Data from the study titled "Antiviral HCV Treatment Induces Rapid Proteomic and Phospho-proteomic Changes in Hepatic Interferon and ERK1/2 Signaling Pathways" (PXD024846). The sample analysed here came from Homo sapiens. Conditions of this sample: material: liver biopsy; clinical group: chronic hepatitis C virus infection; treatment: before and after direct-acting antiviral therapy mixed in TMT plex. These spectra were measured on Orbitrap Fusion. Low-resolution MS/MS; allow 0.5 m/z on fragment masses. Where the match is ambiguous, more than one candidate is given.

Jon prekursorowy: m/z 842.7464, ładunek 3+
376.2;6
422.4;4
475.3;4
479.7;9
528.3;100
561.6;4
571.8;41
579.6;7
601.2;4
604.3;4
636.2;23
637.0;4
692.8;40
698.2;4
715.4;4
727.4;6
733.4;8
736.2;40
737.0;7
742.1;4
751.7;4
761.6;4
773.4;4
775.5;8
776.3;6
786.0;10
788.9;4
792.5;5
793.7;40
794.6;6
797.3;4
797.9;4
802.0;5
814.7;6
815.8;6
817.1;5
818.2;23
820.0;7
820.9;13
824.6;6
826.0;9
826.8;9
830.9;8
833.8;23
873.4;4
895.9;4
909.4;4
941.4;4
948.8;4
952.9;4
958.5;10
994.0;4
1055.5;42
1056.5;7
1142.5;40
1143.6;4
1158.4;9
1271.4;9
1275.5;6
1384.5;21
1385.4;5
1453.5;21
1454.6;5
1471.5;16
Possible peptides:
  (tmt)-TES(ph)GEETDLISPPQEEVK(tmt) (prob. 70%)
  (tmt)-T(ph)ESGEETDLISPPQEEVK(tmt) (prob. 20%)
  (tmt)-TESGEET(ph)DLISPPQEEVK(tmt) (prob. 10%)
Protein: Trans-Golgi network integral membrane protein 2 (TGOLN2, O43493)
Species: Homo sapiens
What each peak is for the leading candidate: 376.2 is y1, 475.3 is y2, 479.7 is y6^2+, 528.3 is y7^2+, 571.8 is y8^2+, 604.3 is y3, 636.2 is b9^2+, 692.8 is b10^2+, 727.4 is b11-18^2+, 733.4 is y4, 736.2 is b11^2+, 833.8 is b13^2+, 952.9 is b15-18^2+, 958.5 is y6, 1055.5 is y7, 1056.5 is y7 iso1, 1142.5 is y8, 1143.6 is y8 iso1, 1158.4 is b8, 1271.4 is b9, 1384.5 is b10, 1385.4 is b10 iso1, 1453.5 is b11-18, 1454.6 is b11-18 iso1, 1471.5 is b11